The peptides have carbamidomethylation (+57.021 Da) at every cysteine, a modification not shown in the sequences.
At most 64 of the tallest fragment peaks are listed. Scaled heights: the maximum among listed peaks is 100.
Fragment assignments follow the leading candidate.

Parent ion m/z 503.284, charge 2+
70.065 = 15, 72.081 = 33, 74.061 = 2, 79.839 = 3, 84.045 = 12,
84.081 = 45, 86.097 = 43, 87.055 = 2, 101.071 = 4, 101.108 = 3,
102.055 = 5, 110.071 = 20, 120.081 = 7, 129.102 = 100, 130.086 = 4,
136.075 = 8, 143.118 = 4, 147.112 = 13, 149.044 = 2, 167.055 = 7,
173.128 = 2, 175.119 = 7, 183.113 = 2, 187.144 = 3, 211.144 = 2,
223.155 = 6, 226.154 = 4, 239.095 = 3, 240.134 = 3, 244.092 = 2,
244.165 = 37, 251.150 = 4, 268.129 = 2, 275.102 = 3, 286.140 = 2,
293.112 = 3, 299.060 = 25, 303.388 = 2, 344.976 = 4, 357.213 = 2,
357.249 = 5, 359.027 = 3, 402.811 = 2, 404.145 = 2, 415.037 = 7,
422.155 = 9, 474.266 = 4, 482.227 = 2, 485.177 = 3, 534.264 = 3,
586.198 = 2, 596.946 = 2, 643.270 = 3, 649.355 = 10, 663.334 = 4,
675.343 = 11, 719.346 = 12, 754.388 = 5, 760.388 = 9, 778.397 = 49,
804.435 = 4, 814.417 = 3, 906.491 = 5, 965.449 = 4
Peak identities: 147.112 = y1+ | 244.165 = y2+ | 357.249 = y3+ | 649.355 = y5+ | 778.397 = y6+ | 906.491 = y7+ | 357.213 = b3+ | 129.102 = y1-H2O+ | 130.086 = y1-NH3+ | 226.154 = y2-H2O+ | 760.388 = y6-H2O+ | 211.144 = b2-NH3+ | 404.145 = internal-EYE-H2O | 422.155 = internal-EYE | 70.065 = immonium P | 72.081 = immonium V | 84.045 = immonium E-H2O | 84.081 = immonium K-NH3 | 86.097 = immonium L/I | 101.108 = immonium K | 102.055 = immonium E | 136.075 = immonium Y
Sequence: VKEYELPK (very high)
Share of listed intensity explained: 68%
Protein match: Large ribosomal subunit protein uL5 (G4VMJ5)
Species: Schistosoma mansoni
Precursor neutral mass: 1004.553 Da
Residues the ladder does not order: Y4-E5

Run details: Organism(s): Schistosoma mansoni. Sample conditions: material: esophageal fragment of adult worm; time: adult, 45 days after mouse infection. Digestion protease: trypsin. Which instrument? Q Exactive HF.